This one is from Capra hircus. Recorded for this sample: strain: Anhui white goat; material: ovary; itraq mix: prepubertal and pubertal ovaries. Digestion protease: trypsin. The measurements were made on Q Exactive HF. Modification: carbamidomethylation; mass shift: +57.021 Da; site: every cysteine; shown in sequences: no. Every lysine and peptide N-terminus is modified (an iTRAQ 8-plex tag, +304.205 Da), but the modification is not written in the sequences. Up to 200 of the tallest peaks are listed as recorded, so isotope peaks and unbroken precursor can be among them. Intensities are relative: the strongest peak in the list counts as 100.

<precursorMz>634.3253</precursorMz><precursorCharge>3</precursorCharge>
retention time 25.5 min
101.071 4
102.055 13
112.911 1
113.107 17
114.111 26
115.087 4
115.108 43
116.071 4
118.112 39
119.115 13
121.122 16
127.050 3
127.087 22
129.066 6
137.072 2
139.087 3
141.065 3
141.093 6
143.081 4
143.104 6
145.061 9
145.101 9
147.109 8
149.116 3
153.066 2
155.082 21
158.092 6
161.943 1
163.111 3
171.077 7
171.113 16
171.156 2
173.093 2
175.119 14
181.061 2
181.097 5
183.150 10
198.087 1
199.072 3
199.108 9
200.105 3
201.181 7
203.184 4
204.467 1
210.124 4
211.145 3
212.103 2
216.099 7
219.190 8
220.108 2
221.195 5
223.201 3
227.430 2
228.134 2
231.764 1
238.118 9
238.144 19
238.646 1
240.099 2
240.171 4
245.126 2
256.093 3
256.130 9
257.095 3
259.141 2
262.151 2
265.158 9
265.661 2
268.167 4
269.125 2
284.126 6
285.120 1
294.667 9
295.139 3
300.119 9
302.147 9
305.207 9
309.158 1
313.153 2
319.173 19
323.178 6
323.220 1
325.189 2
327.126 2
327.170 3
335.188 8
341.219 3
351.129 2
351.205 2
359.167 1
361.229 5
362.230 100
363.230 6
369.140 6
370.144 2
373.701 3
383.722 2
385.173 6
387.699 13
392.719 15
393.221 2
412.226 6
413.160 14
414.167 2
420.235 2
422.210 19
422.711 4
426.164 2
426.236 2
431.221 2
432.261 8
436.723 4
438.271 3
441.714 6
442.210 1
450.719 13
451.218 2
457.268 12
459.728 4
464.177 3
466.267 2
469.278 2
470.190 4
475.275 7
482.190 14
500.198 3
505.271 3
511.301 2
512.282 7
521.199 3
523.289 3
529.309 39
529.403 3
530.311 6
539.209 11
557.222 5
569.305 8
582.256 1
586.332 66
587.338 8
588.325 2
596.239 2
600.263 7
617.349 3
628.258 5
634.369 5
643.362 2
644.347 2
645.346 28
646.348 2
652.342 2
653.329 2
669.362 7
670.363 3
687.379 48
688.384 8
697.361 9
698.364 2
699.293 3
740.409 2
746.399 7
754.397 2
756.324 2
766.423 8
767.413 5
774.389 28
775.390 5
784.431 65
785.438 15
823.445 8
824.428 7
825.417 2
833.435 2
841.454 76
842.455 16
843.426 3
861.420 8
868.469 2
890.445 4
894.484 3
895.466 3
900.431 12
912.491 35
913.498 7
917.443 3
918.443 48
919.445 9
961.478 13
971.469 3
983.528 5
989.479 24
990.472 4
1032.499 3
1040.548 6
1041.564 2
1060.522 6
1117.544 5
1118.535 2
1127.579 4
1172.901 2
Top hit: GP(+15.99)P(+15.99)GESGAAGPTGPIGSR (confidence 0.75); else something unlisted (confidence 0.25)
Peaks accounted for:
362.23  b1
841.45  y9
586.33  y6
784.43  y8
918.44  b7
687.38  y7
115.11  reporter ion
529.31  y5
118.11  reporter ion
912.49  y10
774.39  b5
645.35  b4
114.11  reporter ion
989.48  b8
127.09  internal-GP-28
155.08  internal-GP
319.17  y3
113.11  reporter ion
121.12  reporter ion
842.46  y9+i
171.11  internal-IG
785.44  y8+i
392.72  y8^2
175.12  y1
119.12  reporter ion
102.06  E immonium
457.27  b2-18
900.43  b7-18
183.15  internal-PI-28
256.13  internal-GPT
238.12  internal-GPT-18
145.06  internal-SG
302.15  y3-17
199.11  internal-PT
919.45  b7+i
265.16  y5^2
300.12  internal-P(+15.99)GE
587.34  y6+i
569.31  y6-17
861.42  b6
766.42  y8-18
335.19  y7-18^2
688.38  y7+i
823.45  y9-18
432.26  y4
512.28  y5-17
216.10  internal-SGA
669.36  y7-18
824.43  y9-17
171.08  internal-P(+15.99)G
913.50  y10+i
746.40  a5
158.09  y1-17
1060.52  b9
284.13  internal-P(+15.99)P(+15.99)G
530.31  y5+i
412.23  y9-18^2
1040.55  y12
129.07  internal-GA
363.23  b1+i
1117.54  b10
983.53  y11
181.10  internal-PT-18
557.22  internal-P(+15.99)P(+15.99)GESG
775.39  b5+i
115.09  internal-AA-28
1127.58  y13
101.07  internal-GA-28
268.17  internal-GPI
143.08  internal-AA
211.15  internal-PI
127.05  internal-SG-18
523.29  internal-PTGPIG
500.20  internal-P(+15.99)P(+15.99)GES
670.36  y7-18+i
200.11  internal-GAA
895.47  y10-17
971.47  b8-18
894.48  y10-18
313.15  internal-GPTG
466.27  internal-PTGPI
646.35  b4+i
833.44  a6
265.66  y5^2+i
262.15  y2
393.22  y8^2+i
588.33  b3
511.30  y5-18
245.13  y2-17
325.19  internal-GPIG
198.09  internal-SGA-18